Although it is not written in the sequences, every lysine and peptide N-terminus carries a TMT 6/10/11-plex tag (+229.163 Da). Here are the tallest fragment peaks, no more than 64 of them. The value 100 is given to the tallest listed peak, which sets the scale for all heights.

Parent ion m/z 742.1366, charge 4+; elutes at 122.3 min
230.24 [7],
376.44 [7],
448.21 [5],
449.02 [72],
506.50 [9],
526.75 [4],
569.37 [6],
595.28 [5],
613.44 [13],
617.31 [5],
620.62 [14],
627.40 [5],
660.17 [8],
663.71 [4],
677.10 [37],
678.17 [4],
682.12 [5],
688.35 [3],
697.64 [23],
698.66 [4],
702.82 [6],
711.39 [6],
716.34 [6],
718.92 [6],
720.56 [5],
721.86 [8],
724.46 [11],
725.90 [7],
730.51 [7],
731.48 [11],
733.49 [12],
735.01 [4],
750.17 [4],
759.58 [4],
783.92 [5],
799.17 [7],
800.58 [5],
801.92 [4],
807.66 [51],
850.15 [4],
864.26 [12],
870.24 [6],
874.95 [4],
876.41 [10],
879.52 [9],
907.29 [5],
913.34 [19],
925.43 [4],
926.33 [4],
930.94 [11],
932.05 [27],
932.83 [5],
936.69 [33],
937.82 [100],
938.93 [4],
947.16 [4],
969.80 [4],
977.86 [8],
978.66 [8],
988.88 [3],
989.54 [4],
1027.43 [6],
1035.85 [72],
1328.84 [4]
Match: unidentified
Measured neutral mass: 2964.517 Da

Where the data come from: Taxonomy: Mus musculus. Protein cleavage by trypsin. Note that the data were acquired on Orbitrap Fusion Lumos with CID fragmentation. Low-resolution MS/MS; allow 0.5 m/z on fragment masses.